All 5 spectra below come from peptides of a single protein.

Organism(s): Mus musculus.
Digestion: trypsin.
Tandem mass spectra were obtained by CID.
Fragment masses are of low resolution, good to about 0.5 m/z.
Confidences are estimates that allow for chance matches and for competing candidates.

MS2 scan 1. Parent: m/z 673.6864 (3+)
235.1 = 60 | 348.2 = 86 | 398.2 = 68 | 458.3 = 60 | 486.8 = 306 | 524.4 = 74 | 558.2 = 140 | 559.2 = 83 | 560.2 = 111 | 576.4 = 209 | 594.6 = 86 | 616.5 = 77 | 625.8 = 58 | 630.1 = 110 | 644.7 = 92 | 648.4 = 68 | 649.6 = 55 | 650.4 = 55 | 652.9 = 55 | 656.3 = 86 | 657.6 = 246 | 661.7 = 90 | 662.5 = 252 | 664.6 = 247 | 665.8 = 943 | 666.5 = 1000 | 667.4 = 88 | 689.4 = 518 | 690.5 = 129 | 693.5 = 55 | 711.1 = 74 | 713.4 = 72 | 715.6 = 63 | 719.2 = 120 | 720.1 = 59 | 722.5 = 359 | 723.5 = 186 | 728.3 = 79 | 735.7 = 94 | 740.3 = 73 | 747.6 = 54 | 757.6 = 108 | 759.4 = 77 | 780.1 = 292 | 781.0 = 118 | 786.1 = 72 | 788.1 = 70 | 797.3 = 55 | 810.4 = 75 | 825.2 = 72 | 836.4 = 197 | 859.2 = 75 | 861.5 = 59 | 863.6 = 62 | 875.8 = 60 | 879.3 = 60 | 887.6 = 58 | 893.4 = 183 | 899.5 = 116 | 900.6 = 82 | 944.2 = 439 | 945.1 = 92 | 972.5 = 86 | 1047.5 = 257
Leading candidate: SFLLDLPNFPDLSKADIN
Reliability: very strong, 99%
Peak labels: y9 (972.5) | y9++ (486.8) | y12++ (665.8) | y13++ (722.5) | y14++ (780.1) | y15++ (836.4) | y16++ (893.4) | b2 (235.1) | b3 (348.2) | b5 (576.4) | b6 (689.4) | b9 (1047.5) | b9++ (524.4) | b16++ (887.6) | b17++ (944.2) | y5 or y10++ (560.2) | b6 13C (690.5)

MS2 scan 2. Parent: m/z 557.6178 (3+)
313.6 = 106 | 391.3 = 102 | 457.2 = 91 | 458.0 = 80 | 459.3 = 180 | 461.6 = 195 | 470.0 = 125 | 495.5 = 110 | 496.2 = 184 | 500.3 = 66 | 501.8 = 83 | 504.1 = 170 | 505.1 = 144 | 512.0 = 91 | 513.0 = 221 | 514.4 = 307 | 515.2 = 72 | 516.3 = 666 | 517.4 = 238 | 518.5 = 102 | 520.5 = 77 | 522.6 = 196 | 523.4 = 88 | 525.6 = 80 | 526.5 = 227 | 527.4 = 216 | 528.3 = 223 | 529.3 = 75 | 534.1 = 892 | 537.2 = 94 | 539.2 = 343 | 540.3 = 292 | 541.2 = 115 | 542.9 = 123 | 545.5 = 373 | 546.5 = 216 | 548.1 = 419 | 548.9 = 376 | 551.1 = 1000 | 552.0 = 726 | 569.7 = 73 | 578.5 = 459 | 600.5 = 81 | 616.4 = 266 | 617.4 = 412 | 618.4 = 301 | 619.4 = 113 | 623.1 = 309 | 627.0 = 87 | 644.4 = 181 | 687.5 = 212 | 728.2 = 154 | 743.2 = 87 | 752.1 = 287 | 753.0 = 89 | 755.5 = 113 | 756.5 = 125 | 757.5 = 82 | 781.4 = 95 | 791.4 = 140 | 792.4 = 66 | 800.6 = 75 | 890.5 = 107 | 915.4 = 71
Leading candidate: APEEHQVVHQPFPR
Reliability: very strong, 99%
Peak labels: y4 (516.3) | y5 (644.4) | y6 (781.4) | y10++ (623.1) | y11++ (687.5) | y12++ (752.1) | y13++ (800.6) | y13+++ (534.1) | b7 (791.4) | b8 (890.5) | b9++ (514.4) | b10++ (578.5) | b11++ (627.0) | y4 13C (517.4) | b7 13C (792.4)

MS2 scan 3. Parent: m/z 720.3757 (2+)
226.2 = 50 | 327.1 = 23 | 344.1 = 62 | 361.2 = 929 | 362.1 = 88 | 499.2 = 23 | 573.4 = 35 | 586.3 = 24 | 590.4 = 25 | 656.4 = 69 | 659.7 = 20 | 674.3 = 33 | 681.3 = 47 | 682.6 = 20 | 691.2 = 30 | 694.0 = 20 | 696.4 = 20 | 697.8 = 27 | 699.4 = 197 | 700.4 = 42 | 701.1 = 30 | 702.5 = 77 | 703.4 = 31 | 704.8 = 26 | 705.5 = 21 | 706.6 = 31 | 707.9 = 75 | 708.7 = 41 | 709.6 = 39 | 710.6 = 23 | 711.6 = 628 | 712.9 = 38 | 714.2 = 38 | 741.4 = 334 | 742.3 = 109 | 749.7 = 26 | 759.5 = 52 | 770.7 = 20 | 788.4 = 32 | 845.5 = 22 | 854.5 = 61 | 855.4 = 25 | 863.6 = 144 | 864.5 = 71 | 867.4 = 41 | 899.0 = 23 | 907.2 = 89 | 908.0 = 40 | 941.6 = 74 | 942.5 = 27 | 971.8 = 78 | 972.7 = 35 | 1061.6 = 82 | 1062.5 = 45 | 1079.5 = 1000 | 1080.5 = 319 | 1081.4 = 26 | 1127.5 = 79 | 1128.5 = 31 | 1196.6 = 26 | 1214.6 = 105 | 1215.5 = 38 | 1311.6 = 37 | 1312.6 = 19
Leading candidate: KPSWSLPAPDWR
Reliability: very strong, 99%
Peak labels: y2 (361.2) | y4 (573.4) | y6 (741.4) | y7 (854.5) | y8 (941.6) | y9 (1127.5) | y10 (1214.6) | y11 (1311.6) | y11++ (656.4) | b2 (226.2) | b4 (499.2) | b5 (586.3) | b6 (699.4) | b8 (867.4) | b10 (1079.5) | y2-NH3 (344.1) | y10-H2O (1196.6) | b6-H2O (681.3) | b10-H2O (1061.6) | p-H2O++ (711.6) | y2 13C (362.1) | b6 13C (700.4) | y6 13C (742.3) | y7 13C (855.4) | y8 13C (942.5) | b10 13C (1080.5) | y9 13C (1128.5) | y10 13C (1215.5) | y11 13C (1312.6)

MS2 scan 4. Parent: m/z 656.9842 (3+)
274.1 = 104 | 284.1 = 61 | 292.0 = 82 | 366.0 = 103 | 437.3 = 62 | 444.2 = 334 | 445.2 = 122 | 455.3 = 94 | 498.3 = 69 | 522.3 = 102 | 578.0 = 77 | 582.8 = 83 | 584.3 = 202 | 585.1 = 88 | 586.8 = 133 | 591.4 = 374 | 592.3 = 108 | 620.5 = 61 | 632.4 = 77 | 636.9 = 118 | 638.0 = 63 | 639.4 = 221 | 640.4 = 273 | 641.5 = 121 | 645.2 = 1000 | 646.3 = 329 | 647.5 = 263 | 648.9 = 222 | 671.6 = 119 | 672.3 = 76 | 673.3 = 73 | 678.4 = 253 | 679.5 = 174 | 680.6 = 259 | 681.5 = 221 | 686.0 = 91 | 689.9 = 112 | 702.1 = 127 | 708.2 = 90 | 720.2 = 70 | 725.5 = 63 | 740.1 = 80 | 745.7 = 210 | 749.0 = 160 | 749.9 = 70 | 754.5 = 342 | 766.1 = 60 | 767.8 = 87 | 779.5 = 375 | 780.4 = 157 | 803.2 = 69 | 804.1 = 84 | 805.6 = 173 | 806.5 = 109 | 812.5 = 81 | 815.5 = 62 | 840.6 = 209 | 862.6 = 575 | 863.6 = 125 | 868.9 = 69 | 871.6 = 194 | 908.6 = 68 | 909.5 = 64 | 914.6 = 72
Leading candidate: NLNLESDSTSETSFPLSK
Reliability: very strong, 99%
Peak labels: y4 (444.2) | y5 (591.4) | y6 (678.4) | y7 (779.5) | y8 (908.6) | y9++ (498.3) | y16++ (871.6) | b4 (455.3) | b5 (584.3) | b13++ (689.9) | y16-H2O++ (862.6) | b10-H2O++ (522.3) | b11-H2O++ (586.8) | b14-H2O++ (754.5) | y4 13C (445.2) | y7 13C (780.4)

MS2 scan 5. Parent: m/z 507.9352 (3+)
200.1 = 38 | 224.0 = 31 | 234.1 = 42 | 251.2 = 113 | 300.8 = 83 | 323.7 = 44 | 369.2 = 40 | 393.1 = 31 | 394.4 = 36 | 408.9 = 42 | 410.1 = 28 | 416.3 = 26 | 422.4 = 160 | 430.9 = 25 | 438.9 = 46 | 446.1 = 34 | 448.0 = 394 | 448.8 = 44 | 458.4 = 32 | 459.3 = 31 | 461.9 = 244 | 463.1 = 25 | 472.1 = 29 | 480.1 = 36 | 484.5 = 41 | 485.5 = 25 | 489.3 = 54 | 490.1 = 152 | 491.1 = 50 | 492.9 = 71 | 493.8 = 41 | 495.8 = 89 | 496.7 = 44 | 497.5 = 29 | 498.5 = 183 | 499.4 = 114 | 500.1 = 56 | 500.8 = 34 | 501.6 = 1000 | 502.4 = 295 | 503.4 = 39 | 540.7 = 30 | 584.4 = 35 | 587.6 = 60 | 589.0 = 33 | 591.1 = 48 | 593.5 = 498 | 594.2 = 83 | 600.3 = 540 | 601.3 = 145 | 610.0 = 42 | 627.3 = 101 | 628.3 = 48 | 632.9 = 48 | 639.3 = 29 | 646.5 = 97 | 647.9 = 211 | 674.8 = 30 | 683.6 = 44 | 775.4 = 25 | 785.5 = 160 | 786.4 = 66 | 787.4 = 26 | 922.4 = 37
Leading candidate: RFPPETGHPSLQR
Reliability: very strong, 99%
Peak labels: y3 (416.3) | y5 (600.3) | y5++ (300.8) | y8++ (448.0) | y12++ (683.6) | b4 (498.5) | b5 (627.3) | b7 (785.5) | b8 (922.4) | b8++ (461.9) | y5 13C (601.3) | b5 13C (628.3) | b7 13C (786.4)

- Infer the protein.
  Isthmin-1 (Ism1, A2ATD1).

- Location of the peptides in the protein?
  NLNLESDSTSETSFPLSK (41-58), APEEHQVVHQPFPR (60-73), RFPPETGHPSLQR (75-87), SFLLDLPNFPDLSKADIN (92-109), KPSWSLPAPDWR (138-149).

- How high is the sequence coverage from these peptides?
  75 of the 454 residues, or 17%.